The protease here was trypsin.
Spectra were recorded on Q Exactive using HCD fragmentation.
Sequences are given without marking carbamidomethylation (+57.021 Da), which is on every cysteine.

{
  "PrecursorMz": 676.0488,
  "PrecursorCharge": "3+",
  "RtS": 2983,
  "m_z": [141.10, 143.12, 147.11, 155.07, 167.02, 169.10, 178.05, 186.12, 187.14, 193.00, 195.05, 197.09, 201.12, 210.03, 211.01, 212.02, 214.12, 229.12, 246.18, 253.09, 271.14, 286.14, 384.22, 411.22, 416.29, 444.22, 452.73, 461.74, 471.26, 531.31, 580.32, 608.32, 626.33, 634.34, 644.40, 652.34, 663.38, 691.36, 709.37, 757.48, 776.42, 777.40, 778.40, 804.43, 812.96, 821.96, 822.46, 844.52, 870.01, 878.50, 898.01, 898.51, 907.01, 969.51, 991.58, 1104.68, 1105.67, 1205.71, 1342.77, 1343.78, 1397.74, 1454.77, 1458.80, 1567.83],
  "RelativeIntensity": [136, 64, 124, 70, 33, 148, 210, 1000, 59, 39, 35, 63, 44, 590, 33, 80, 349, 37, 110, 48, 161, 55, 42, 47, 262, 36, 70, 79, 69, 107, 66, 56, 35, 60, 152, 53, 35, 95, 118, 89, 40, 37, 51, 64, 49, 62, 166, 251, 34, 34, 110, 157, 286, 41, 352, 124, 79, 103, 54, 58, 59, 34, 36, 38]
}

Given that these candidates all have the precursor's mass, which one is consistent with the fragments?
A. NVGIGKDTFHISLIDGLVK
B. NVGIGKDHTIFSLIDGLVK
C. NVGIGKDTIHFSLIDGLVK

B: NVGIGKDHTIFSLIDGLVK. Matched b and y ions by option: 14 for A, 19 for B and 16 for C.

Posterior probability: 0.99
Fragment ions: 147.11: y1 +K | 246.18: y2 +V | 416.29: y4 +GL | 531.31: y5 +D | 644.40: y6 +I | 757.48: y7 +L | 844.52: y8 +S | 991.58: y9 +F | 1104.68: y10 +I | 1205.71: y11 +T | 1342.77: y12 +H | 821.96: y15(2+) +GKD | 878.50: y16(2+) +I | 907.01: y17(2+) +G | 214.12: b2 +NV | 271.14: b3 +G | 384.22: b4 +I | 411.22: b8(2+) | 461.74: b9(2+) +T | 663.38: y12-NH3(2+) | 812.96: y15-H2O(2+) | 898.01: y17-H2O(2+) | 898.51: y17-NH3(2+) | 197.09: b2-NH3 | 452.73: b9-H2O(2+) | 626.33: b12-H2O(2+) | 186.12: a2 | 201.12: internal SL | 229.12: internal ID | 253.09: internal DH | 286.14: internal IDG | 1343.78: y12 13C